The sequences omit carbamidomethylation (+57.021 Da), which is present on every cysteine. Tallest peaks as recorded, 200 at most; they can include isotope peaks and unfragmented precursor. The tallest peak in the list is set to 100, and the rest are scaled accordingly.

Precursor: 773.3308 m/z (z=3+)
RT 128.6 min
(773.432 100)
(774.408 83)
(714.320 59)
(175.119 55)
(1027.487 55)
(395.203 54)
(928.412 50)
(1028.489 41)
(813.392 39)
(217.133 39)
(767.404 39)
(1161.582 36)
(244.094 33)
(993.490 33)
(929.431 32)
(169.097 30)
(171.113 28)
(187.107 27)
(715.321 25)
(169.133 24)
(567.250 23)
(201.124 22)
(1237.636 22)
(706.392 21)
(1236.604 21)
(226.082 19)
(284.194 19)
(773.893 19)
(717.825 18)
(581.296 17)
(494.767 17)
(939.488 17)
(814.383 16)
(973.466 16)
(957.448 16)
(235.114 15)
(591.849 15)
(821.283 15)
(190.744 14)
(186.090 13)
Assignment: NESCSGWENNLVDVFGDYGR - 0.90
Modifications: only the fixed ones | Elemental formula: C98H140N28O36S | Precursor error: -0.0 ppm | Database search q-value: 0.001 | Protein's organism: Cupriavidus metallidurans | Neutral mass: 2316.971 Da | Order not shown by the fragments: N1-E2, S3-W7, E8-L11, G16-D17, Y18-G19
Ions assigned: 714.32: y6+; 175.12: y1+; 1027.49: y9+; 395.20: y3+; 928.41: y8+; 1028.49: y9+ 13C; 813.39: y7+; 244.09: b2+; 715.32: y6+ 13C; 567.25: y5+; 1236.60: y11-H2O+; 226.08: b2-H2O+; 821.28: b7+

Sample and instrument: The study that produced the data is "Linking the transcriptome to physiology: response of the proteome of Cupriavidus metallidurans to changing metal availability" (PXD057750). The sample originates from Cupriavidus metallidurans CH34. Experimental condition: medium: Tris-buffered mineral salt medium with sodium gluconate. Digested with trypsin. MS/MS on Orbitrap Exploris 480, fragmentation by HCD.